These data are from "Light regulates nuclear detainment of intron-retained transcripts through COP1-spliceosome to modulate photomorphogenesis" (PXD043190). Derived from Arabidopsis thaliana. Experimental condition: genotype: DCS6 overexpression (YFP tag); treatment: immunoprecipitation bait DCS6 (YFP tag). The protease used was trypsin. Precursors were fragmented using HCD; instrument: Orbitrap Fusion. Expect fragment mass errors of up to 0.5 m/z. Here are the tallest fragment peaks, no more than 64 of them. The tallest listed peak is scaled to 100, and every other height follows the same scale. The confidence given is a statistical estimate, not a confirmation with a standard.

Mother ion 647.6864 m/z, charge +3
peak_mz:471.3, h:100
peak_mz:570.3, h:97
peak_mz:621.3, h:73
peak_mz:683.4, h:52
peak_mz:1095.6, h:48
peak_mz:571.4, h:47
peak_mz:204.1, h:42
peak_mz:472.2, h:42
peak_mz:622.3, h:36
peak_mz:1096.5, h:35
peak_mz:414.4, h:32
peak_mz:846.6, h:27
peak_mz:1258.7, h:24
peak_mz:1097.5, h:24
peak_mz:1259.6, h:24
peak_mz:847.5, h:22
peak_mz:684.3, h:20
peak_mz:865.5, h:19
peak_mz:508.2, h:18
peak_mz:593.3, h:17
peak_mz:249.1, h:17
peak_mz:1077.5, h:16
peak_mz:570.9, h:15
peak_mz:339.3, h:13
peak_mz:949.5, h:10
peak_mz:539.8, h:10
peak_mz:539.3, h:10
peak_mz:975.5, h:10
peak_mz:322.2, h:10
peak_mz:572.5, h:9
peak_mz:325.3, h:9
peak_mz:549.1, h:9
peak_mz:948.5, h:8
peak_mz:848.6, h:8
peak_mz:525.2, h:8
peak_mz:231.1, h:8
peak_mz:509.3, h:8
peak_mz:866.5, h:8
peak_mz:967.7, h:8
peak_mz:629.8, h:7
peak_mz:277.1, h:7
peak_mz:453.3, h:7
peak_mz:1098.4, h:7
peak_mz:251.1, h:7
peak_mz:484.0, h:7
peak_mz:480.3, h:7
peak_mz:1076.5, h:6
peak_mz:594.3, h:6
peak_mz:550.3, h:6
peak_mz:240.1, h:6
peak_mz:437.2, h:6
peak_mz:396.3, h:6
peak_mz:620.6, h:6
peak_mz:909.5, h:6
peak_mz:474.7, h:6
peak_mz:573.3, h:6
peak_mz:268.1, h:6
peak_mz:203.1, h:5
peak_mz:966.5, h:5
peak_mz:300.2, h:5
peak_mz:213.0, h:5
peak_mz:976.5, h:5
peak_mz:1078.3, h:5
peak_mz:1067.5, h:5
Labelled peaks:
mz,ion
471.3,y5
570.3,y6
621.3,b6
683.4,y7
1095.6,b10
204.1,y2
472.2,y5 isotope
622.3,b6 isotope
1096.5,b10 isotope
414.4,y4
846.6,y8
1258.7,b11
1259.6,b11 isotope
684.3,y7 isotope
865.5,b8
508.2,b5
593.3,a6
1077.5,b10-18
539.3,y10^2+ or b10-18^2+
975.5,y9
948.5,b9-18
509.3,b5 isotope
866.5,b8 isotope
629.8,b11^2+
453.3,y5-18
484.0,b9^2+
1076.5,y10
396.3,y4-18
474.7,b9-18^2+
966.5,b9
976.5,y9 isotope
1078.3,b10-18 isotope
Possible sequences:
#1 ADLAHLPFTEYLVGPIGK | almost certain, 99%
Mods: none
Chemical formula: C92H141N21O25
Mass error: -1.7 ppm
Observed mass: 1940.037 Da
Peptide ends: one end was not made by the enzyme